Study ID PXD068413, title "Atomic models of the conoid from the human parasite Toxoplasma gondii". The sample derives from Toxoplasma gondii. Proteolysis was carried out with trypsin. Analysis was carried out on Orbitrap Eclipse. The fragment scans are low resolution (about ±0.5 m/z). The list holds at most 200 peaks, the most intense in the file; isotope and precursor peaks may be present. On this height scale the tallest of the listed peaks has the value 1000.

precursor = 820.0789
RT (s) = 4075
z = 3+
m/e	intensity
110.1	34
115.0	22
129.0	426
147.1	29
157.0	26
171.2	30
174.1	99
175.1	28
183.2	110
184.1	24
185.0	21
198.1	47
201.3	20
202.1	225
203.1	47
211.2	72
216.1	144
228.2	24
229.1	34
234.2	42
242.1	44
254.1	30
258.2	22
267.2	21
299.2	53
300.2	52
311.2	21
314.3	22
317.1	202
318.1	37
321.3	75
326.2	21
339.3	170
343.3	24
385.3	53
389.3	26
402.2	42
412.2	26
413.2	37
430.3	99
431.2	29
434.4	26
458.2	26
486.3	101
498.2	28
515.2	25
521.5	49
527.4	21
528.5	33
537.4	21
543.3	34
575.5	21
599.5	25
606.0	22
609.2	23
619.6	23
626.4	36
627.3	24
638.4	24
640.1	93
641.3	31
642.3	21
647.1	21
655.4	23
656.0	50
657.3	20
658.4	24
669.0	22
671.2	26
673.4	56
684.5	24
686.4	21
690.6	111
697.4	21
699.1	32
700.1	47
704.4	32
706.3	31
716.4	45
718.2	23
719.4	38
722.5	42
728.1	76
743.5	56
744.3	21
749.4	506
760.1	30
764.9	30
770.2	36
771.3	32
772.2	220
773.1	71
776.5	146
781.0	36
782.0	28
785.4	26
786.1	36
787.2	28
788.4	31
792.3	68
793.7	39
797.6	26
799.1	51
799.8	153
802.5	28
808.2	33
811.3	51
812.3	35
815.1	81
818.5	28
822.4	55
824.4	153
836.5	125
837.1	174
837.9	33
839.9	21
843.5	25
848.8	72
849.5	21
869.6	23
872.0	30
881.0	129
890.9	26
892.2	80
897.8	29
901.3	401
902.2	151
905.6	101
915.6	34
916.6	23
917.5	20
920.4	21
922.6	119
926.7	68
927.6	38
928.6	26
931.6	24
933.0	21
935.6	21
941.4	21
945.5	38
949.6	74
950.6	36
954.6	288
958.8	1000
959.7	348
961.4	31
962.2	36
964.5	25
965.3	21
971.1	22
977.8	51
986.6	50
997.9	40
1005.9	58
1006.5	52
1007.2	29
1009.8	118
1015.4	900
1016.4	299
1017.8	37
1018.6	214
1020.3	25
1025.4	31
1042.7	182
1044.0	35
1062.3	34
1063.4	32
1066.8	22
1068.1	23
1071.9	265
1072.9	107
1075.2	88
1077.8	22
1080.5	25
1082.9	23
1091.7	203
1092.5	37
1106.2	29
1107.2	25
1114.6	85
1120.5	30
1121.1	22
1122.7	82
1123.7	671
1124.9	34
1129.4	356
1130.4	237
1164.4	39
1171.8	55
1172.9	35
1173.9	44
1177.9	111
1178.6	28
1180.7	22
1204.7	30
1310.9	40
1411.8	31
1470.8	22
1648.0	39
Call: NSDLLDEEYTRPVGGSVSGPLPR (confident, 99%)
Modified residues: none | Elemental formula: C105H168N30O38 | Calculated monoisotopic mass: 2457.2136 Da | Error: +0.5 ppm | Share of listed intensity explained: 29% | Bond coverage: 12 of 22 | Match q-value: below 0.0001 | Source protein: DHHC zinc finger domain-containing protein (TGME49_293730, A0A125YY95) | Location: 745-767
Peak annotations:
958.8,y18^2+
1015.4,y19^2+
901.3,y17^2+
1129.4,y21^2+
1071.9,y20^2+
202.1,b2
772.2,y15^2+
317.1,b3
836.5,y16^2+
690.6,y14^2+
430.3,b4
174.1,a2
640.1,y13^2+
1122.7,y12
815.1,b15-H2O^2+
385.3,y3
626.4,y6
543.3,b5
431.2,b4 M+1
658.4,b6